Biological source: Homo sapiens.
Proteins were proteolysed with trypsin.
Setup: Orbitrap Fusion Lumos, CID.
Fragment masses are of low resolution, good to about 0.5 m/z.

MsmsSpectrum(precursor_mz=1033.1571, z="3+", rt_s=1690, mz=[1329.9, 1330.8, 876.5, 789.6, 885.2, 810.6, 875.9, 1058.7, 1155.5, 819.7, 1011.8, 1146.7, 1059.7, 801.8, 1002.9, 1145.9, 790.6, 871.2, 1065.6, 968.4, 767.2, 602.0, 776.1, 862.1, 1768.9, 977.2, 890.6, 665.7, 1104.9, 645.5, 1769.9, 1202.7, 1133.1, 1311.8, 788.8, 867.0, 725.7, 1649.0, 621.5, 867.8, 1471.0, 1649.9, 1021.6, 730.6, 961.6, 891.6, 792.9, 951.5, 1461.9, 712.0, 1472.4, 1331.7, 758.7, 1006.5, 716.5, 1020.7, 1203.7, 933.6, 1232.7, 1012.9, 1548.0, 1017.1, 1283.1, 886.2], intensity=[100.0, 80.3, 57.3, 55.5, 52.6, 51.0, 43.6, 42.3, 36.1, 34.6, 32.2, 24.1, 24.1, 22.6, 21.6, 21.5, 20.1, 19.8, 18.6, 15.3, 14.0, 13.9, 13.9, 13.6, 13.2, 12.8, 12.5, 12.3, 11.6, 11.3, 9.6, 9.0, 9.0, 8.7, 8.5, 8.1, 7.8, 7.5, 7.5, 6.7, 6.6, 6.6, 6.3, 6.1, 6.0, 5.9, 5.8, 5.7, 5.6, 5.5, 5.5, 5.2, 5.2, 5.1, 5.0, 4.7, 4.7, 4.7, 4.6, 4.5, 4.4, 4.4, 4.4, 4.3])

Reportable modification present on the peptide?
Yes, it has a TMT 6/10/11-plex tag on the N-terminus, carbamidomethylation on C12 and a TMT 6/10/11-plex tag on K27.

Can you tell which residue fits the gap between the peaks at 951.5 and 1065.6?
The gap is 114.1, which matches asparagine (N), residue mass 114.0.

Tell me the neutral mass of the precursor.
The expression (m/z − 1.00728) × 3 evaluates to 3096.449 Da.

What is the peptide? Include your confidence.
1) [TMT6plex]-SSSSASQSNHSC[Carbamidomethyl]TSMPSSPATPASGTK[TMT6plex] | 0.99

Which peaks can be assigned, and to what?
602.0,b10++
621.5,y4
645.5,b11++
665.7,y12++
776.1,b13++
789.6,y6
790.6,y6 13C
810.6,b14-H2O++
819.7,b14++
875.9,b15-H2O++
885.2,b15++
890.6,y7
891.6,y7 13C
951.5,b8
961.6,y8
968.4,b17-H2O++ or b17-NH3++
977.2,b17++
1011.8,b18-H2O++
1017.1,y18++
1020.7,b18++
1058.7,y9
1059.7,y9 13C
1065.6,b9
1104.9,b20++
1145.9,y10 or b21-H2O++
1155.5,b21++
1202.7,b10
1232.7,y11
1329.9,y12
1330.8,y12 13C
1548.0,y14
1649.0,y15
1649.9,y15 13C
1768.9,b15
1769.9,b15 13C